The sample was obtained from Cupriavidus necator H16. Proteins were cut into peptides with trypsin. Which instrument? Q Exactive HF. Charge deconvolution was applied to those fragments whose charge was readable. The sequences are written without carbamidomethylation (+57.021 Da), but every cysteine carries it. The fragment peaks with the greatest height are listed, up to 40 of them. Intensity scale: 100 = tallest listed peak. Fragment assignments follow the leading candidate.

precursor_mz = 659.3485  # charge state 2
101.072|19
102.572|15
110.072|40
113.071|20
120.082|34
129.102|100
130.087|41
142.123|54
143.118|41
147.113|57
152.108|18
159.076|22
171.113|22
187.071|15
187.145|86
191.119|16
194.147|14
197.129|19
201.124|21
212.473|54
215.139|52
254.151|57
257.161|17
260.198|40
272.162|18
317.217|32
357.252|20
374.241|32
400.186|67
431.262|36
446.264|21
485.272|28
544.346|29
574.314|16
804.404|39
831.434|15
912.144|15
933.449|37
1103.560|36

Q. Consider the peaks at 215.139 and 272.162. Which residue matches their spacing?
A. The distance between the peaks is 57.023, which fits the residue mass of glycine (G), 57.021.

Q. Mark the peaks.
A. 101.072: immonium Q | 129.102: y1-H2O | 130.087: y1-NH3 | 147.113: y1 | 187.145: a2 | 197.129: b2-H2O | 215.139: b2 | 254.151: b3-H2O | 260.198: y2 | 272.162: b3 | 446.264: y4 | 574.314: y5 | 804.404: y7 | 933.449: y8 | 1103.560: y10

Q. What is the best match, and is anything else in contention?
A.
#1 ITGLETEQGELK (99%)

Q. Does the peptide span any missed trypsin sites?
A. None were missed.

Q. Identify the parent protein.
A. NAD(P)/FAD-dependent oxidoreductase (H16_A2891, Q0K7Q4), residues 236 to 247.